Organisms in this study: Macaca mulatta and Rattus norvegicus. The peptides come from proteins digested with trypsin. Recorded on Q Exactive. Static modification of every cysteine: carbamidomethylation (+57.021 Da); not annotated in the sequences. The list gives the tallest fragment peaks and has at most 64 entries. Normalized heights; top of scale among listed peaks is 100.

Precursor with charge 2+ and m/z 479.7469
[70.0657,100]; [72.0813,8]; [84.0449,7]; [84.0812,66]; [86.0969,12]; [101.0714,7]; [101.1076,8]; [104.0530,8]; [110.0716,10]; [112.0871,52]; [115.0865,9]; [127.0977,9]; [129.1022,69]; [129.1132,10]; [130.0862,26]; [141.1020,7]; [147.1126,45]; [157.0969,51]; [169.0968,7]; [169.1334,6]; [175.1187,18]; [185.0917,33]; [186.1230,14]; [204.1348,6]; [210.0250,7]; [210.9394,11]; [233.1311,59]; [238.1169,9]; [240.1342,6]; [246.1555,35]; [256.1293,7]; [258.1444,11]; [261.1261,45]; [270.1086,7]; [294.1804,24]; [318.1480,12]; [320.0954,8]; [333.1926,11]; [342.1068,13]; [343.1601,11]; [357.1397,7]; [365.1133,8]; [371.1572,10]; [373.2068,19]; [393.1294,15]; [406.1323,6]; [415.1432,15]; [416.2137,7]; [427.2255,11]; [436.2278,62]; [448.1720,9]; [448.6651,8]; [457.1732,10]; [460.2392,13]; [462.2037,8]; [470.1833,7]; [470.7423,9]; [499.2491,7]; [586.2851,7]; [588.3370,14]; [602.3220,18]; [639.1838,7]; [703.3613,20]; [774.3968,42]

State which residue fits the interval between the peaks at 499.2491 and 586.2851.
The interval measures 87.0360 and matches serine (S), residue mass 87.0320.

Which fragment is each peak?
147.1126 y1, 373.2068 y3, 460.2392 y4, 588.3370 y5, 703.3613 y6, 774.3968 y7, 436.2278 y8++, 185.0917 b2, 256.1293 b3, 371.1572 b4, 499.2491 b5, 586.2851 b6, 129.1022 y1-H2O, 130.0862 y1-NH3, 258.1444 y2-H2O, 427.2255 y8-H2O++, 238.1169 b3-H2O, 157.0969 a2, 343.1601 a4, 470.7423 precursor-H2O++, 141.1020 int. PA-CO, 169.0968 int. PA, 70.0657 Imm-P, 84.0449 Imm-E-H2O, 84.0812 Imm-K-NH3, 101.1076 Imm-K

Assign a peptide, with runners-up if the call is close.
1) SPADKSPEK (secure, 99%)

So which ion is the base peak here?
Peak m/z 70.0657 -> Imm-P: the immonium ion of proline.

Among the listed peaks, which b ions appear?
b2, b3, b4, b5 and b6.